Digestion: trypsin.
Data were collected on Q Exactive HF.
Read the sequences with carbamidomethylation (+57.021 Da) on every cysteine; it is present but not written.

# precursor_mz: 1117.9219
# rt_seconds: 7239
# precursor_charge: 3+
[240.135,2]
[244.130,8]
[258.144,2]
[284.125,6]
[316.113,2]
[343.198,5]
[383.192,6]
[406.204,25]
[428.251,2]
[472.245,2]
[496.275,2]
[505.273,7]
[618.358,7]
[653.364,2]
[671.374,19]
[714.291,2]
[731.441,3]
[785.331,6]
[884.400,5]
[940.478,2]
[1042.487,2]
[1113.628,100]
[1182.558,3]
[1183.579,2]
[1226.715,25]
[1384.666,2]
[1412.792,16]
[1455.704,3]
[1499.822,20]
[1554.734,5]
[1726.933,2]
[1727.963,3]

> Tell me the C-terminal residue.
R, that is, arginine.

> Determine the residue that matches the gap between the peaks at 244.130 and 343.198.
Difference 99.068, in line with valine (V) (residue mass 99.068).

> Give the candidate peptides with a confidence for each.
  TAAVEKAPGDTVEDAVANLSWLPGEVILVGSSR - 99%

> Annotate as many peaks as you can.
[(406.204, "y4"), (505.273, "y5"), (618.358, "y6"), (731.441, "y7"), (1113.628, "y11"), (1226.715, "y12"), (1412.792, "y13"), (1499.822, "y14"), (244.130, "b3"), (343.198, "b4"), (472.245, "b5"), (671.374, "b7"), (940.478, "b10"), (1384.666, "b14"), (1455.704, "b15"), (653.364, "b7-H2O"), (240.135, "int EK-H2O"), (258.144, "int EK"), (284.125, "int PGE"), (316.113, "int EDA"), (383.192, "int PGEV"), (428.251, "int AVEK"), (496.275, "int PGEVI")]

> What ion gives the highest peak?
Peak at m/z 1113.628, assigned y11: the last 11 residues (PGEVILVGSSR), charge 1+.